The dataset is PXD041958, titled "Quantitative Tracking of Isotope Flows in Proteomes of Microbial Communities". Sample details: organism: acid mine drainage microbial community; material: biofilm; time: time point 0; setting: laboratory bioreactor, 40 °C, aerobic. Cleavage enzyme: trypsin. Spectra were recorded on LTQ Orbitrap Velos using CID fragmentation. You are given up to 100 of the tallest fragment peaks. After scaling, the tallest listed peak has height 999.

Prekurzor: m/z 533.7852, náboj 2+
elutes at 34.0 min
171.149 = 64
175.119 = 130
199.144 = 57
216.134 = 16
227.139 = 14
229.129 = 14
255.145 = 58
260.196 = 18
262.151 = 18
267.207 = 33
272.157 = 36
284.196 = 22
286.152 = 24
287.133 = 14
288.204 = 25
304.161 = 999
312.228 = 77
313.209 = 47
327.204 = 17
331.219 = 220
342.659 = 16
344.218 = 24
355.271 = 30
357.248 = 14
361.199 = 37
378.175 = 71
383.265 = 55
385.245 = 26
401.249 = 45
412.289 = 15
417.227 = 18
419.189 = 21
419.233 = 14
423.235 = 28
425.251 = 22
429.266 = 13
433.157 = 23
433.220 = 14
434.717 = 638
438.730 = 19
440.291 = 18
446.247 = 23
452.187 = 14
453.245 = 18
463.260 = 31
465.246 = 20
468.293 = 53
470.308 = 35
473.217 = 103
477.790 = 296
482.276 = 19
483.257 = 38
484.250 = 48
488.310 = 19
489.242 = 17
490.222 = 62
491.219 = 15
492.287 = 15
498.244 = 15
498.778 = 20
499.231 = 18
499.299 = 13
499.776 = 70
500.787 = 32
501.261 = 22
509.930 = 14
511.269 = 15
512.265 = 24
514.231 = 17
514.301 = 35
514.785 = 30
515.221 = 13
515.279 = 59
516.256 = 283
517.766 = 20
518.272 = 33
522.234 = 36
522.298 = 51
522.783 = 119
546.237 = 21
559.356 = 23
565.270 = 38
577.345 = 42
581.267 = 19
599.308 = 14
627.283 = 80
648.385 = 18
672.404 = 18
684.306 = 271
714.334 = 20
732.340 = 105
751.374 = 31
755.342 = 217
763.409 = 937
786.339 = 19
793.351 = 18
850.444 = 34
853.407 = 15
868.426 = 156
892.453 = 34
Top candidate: VVIAGHADER, firm
Calculated mass: 1065.5567 Da
Error: -0.8 ppm
Explained intensity: 59%
Bonds covered: 9 of 9
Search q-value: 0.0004
Neutral mass: 1065.556 Da
Stretches of unproven order: none
Peak annotations: 175.119: y(1)+, 304.161: y(2)+, 419.189: y(3)+, 490.222: y(4)+, 627.283: y(5)+, 684.306: y(6)+, 342.659: y(6)++, 755.342: y(7)+, 378.175: y(7)++, 868.426: y(8)+, 434.717: y(8)++, 484.250: y(9)++, 199.144: b(2)+, 312.228: b(3)+, 383.265: b(4)+, 577.345: b(6)+, 648.385: b(7)+, 763.409: b(8)+, 892.453: b(9)+, 286.152: y(2)-H2O+, 287.133: y(2)-NH3+, 171.149: a(2)+, 355.271: a(4)+, 284.196: int VIA